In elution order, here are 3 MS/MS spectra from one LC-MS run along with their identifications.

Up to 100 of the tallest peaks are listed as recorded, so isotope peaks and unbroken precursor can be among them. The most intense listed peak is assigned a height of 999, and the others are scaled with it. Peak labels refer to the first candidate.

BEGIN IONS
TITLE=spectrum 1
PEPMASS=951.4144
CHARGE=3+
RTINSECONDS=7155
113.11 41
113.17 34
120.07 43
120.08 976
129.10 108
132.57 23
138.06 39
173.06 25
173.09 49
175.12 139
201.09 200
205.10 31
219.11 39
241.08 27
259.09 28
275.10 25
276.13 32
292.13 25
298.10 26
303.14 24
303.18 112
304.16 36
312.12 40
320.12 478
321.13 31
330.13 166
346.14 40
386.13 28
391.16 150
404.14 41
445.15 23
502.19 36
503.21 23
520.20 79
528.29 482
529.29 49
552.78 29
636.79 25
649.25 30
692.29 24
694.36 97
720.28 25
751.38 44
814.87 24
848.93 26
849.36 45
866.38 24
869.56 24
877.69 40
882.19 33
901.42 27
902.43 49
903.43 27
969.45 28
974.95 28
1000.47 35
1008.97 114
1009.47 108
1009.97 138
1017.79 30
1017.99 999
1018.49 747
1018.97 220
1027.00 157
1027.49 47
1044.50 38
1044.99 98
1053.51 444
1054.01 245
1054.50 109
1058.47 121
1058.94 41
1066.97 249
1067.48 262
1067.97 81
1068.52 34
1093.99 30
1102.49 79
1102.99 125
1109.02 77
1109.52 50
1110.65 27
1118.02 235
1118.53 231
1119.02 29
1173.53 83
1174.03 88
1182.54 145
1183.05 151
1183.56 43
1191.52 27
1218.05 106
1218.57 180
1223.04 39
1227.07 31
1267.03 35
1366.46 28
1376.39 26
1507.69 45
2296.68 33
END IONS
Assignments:
175.12,y1+ +R
303.18,y3+ +GA
528.29,y5+ +PQ
849.36,y8+ +GPS(ph)
1066.97,y22++
1102.49,y23++ +A
173.06,b2+ +DG
320.12,b3+ +F
391.16,b4+ +A
520.20,b5+ +E
649.25,b6+ +E
720.28,b7+ +A
866.38,b18++
694.36,y7-H3PO4+
751.38,y8-H3PO4+
1017.99,y22-H3PO4++
1058.47,y22-NH3++
1053.51,y23-H3PO4++
1093.99,y23-NH3++
1118.02,y24-H3PO4++
1182.54,y25-H3PO4++
502.19,b5-H2O+
292.13,a3+
692.29,a7+
173.09,int(AE-CO)
201.09,int(AE)
205.10,int(GF)
219.11,int(FA)
241.08,int(EE-H2O)
259.09,int(EE)
276.13,int(GFA)
312.12,int(AEE-H2O)
330.13,int(AEE)
120.08,imm. F
321.13,b3+ 13C
529.29,y5+ 13C
1018.49,y22-H3PO4++ 13C
1054.01,y23-H3PO4++ 13C
1067.48,y22++ 13C
1102.99,y23++ 13C
1118.53,y24-H3PO4++ 13C
1183.05,y25-H3PO4++ 13C
Possible sequences:
- DGFAEEAPSTSRGPGGSQGSQGPS(ph)PQGAR - very strong

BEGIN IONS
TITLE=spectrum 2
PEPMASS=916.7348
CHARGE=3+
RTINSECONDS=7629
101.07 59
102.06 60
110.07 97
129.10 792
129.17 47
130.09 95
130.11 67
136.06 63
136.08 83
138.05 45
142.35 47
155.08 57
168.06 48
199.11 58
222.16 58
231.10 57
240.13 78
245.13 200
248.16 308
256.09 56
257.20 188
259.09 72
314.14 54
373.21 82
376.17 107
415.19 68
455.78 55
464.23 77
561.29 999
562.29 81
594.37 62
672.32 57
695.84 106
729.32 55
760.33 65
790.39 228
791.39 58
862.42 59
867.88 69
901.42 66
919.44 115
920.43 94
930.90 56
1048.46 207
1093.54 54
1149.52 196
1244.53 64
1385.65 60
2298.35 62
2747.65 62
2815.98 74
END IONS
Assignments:
248.16,y2+ +TK
464.23,y4+ +SE
561.29,y5+ +P
790.39,y7+ +TQ
919.44,y8+ +E
1048.46,y9+ +E
1149.52,y10+ +T
257.20,b2+ +KK
129.10,b2++
130.09,y1-NH3+
672.32,y6-NH3+
901.42,y8-H2O+
231.10,int(TE)
245.13,int(PF)
259.09,int(EE)
314.14,int(PSE)
376.17,int(PFM)
101.07,imm. Q
102.06,imm. E
562.29,y5+ 13C
791.39,y7+ 13C
Possible sequences:
- KKPFMLDEEGDT(ph)QTEETQPSETK - strong

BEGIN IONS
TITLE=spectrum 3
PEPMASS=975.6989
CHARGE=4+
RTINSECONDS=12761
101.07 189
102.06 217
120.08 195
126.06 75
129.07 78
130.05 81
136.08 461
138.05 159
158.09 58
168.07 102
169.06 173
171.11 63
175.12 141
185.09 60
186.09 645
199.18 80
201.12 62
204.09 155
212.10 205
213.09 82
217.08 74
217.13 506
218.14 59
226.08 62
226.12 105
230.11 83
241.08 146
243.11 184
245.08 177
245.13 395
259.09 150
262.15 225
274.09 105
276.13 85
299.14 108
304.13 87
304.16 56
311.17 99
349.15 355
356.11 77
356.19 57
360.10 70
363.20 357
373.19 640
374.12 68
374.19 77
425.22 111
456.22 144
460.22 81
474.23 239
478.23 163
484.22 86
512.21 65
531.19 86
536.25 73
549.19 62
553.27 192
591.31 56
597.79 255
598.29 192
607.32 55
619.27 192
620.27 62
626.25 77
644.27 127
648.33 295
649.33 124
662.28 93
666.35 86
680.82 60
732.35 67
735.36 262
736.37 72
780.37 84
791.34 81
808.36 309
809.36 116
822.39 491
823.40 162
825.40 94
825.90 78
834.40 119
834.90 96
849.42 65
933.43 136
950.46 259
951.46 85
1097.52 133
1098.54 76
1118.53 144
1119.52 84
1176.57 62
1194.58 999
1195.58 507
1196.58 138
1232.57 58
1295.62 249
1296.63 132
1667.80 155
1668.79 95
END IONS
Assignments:
175.12,y1+ +R
262.15,y2+ +S
363.20,y3+ +T
478.23,y4+ +D
591.31,y5+ +L
648.33,y6+ +G
735.36,y7+ +S
822.39,y8+ +S
950.46,y9+ +Q
1097.52,y10+ +F
1194.58,y11+ +P
597.79,y11++
1295.62,y12+ +T
1667.80,y15+ +PFQ
834.40,y15++
186.09,b2+ +GQ
349.15,b3+ +Y
512.21,b4+ +Y
626.25,b6+ +GG
460.22,y4-H2O+
933.43,y9-NH3+
1176.57,y11-H2O+
825.40,y15-H2O++
169.06,b2-NH3+
808.36,b8-H3PO4+
1118.53,b11-H3PO4+
1232.57,b12-H3PO4+
158.09,a2+
484.22,a4+
171.11,int(IG)
212.10,int(PN)
217.08,int(DT)
217.13,int(PF-CO)
230.11,int(QT)
243.11,int(NQ)
245.13,int(PF)
276.13,int(FQ)
311.17,int(PNV)
356.19,int(NQI)
373.19,int(PFQ)
425.22,int(PNVN)
474.23,int(PFQT)
553.27,int(PNVNQ)
666.35,int(PNVNQI)
101.07,imm. Q
120.08,imm. F
136.08,imm. Y
218.14,int(PF-CO) 13C
374.19,int(PFQ) 13C
598.29,y11++ 13C
649.33,y6+ 13C
736.37,y7+ 13C
809.36,b8-H3PO4+ 13C
823.40,y8+ 13C
834.90,y15++ 13C
951.46,y9+ 13C
1119.52,b11-H3PO4+ 13C
1195.58,y11+ 13C
1196.58,y11+ 13C2
1296.63,y12+ 13C
Possible sequences:
- GQYYGGS(ph)LPNVNQIGSGTMDLPFQTPFQSSGLDTSR - very strong

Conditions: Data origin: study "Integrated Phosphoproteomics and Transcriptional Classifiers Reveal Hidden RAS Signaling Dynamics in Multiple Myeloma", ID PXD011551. The sample is from Homo sapiens. Recorded for this sample: health: multiple myeloma; strain: AMO-1; extract: phosphopeptide enrichment (Fe3+-IMAC). Proteolytic enzyme: trypsin. Instrument used: Q Exactive Plus. Fragmentation used: HCD.